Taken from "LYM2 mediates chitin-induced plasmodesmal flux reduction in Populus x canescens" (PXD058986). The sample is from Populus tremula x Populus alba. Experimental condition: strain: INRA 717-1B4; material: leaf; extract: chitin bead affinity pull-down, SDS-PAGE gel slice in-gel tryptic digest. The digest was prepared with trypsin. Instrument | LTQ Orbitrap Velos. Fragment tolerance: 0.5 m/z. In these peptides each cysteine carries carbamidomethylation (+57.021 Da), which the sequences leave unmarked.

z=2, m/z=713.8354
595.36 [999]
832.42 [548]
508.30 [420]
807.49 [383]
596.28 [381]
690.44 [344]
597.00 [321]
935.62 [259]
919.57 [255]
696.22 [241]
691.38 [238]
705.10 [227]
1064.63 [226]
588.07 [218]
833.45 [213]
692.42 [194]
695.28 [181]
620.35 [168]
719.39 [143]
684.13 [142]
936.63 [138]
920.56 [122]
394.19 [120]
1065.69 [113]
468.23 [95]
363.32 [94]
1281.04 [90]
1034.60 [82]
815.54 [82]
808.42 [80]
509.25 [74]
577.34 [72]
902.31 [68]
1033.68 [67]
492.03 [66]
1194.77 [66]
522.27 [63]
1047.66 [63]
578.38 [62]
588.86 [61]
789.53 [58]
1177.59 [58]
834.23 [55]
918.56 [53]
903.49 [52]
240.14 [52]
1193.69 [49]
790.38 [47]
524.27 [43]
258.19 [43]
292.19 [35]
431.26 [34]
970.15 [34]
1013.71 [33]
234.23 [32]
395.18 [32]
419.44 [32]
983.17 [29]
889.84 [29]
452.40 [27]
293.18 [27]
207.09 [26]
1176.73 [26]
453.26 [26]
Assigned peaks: 234.23 -> y2, 394.19 -> y3, 508.30 -> y4, 595.36 -> y5, 807.49 -> y7, 935.62 -> y8, 468.23 -> y8²⁺, 1064.63 -> y9, 597.00 -> y10²⁺, 363.32 -> b3, 620.35 -> b5, 719.39 -> b6, 832.42 -> b7, 919.57 -> b8, 1033.68 -> b9, 1193.69 -> b10, 577.34 -> y5-H2O, 690.44 -> y6-H2O, 789.53 -> y7-H2O, 918.56 -> y8-NH3, 588.07 -> y10-H2O²⁺, 815.54 -> b7-NH3, 207.09 -> a2, 705.10 -> precursor-H2O²⁺, 395.18 -> y3 13C, 509.25 -> y4 13C, 596.28 -> y5 13C, 808.42 -> y7 13C, 833.45 -> b7 13C, 920.56 -> b8 13C, 936.63 -> y8 13C, 1065.69 -> y9 13C
First choice: AYQEQVLSNCSK, probability 0.99
Mods: only the fixed ones
Molecular formula: C59H95N17O22S
Backbone bonds with an ion: 9 of 11
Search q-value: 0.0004
Measured neutral mass: 1425.656 Da
Stretches of unproven order: A1-Y2, S11-K12